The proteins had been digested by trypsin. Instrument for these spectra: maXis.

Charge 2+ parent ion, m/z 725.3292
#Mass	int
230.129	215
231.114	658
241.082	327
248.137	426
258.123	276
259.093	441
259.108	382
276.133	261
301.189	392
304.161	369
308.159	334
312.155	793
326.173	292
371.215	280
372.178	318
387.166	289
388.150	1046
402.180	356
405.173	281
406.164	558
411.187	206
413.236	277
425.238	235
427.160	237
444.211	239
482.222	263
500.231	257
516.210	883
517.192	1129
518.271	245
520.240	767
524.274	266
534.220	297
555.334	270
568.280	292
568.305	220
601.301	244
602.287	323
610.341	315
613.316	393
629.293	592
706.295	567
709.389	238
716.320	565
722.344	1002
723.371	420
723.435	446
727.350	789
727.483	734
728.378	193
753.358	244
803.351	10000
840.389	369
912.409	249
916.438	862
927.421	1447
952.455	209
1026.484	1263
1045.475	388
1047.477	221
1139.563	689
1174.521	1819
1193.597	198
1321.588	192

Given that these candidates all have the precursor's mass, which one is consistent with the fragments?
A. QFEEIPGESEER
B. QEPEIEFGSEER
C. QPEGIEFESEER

Option A.

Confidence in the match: very high, 99%
Peaks accounted for: 304.161 [y2]; 520.240 [y4]; 706.295 [y6]; 803.351 [y7]; 402.180 [y7^2]; 916.438 [y8]; 1045.475 [y9]; 1174.521 [y10]; 1321.588 [y11]; 276.133 [b2]; 405.173 [b3]; 534.220 [b4]; 258.123 [b2-H2O]; 259.108 [b2-NH3]; 387.166 [b3-H2O]; 388.150 [b3-NH3]; 516.210 [b4-H2O]; 517.192 [b4-NH3]; 629.293 [b5-H2O]; 912.409 [b8-H2O]; 248.137 [a2]; 716.320 [p-H2O^2]; 241.082 [EE-H2O internal]; 259.093 [EE internal]; 372.178 [EEI internal]